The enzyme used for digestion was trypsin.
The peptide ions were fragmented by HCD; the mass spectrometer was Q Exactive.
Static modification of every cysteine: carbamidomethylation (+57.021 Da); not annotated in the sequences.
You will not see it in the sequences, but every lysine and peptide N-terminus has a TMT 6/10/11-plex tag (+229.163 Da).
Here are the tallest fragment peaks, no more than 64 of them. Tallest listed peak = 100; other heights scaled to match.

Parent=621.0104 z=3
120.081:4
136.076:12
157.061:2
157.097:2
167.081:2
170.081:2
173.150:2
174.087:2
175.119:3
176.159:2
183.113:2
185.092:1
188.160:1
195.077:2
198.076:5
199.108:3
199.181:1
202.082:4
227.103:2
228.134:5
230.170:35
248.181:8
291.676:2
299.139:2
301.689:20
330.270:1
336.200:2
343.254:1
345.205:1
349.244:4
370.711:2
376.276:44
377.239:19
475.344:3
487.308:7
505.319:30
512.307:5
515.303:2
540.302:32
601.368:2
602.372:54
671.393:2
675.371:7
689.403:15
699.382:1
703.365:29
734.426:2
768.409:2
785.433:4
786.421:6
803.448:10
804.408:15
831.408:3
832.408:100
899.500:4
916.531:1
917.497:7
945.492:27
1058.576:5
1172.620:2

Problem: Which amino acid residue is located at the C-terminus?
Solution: K (lysine).

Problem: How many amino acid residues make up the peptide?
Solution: A total of 11 residues.

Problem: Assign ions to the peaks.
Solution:
| m/z | ion |
|---|---|
| 376.276 | y1+ +K |
| 505.319 | y2+ +E |
| 602.372 | y3+ +P |
| 301.689 | y3++ |
| 689.403 | y4+ +S |
| 345.205 | y4++ |
| 803.448 | y5+ +N |
| 916.531 | y6+ +L |
| 377.239 | b1+ +F |
| 540.302 | b2+ +Y |
| 703.365 | b3+ +Y |
| 832.408 | b4+ +E |
| 945.492 | b5+ +I |
| 1058.576 | b6+ +L |
| 1172.620 | b7+ +N |
| 487.308 | y2-H2O+ |
| 671.393 | y4-H2O+ |
| 336.200 | y4-H2O++ |
| 785.433 | y5-H2O+ |
| 786.421 | y5-NH3+ |
| 899.500 | y6-NH3+ |
| 349.244 | a1+ |
| 512.307 | a2+ |
| 675.371 | a3+ |
| 804.408 | a4+ |
| 917.497 | a5+ |
| 157.097 | int(SP-CO) |
| 167.081 | int(SP-H2O) |
| 174.087 | int(NS-CO) |
| 185.092 | int(SP) |
| 199.108 | int(PE-CO) |
| 202.082 | int(NS) |
| 227.103 | int(PE) |
| 228.134 | int(LN) |
| 120.081 | imm(F) |
| 136.076 | imm(Y) |
| 230.170 | cleaved tag |

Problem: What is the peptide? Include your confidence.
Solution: FYYEILNSPEK - almost certain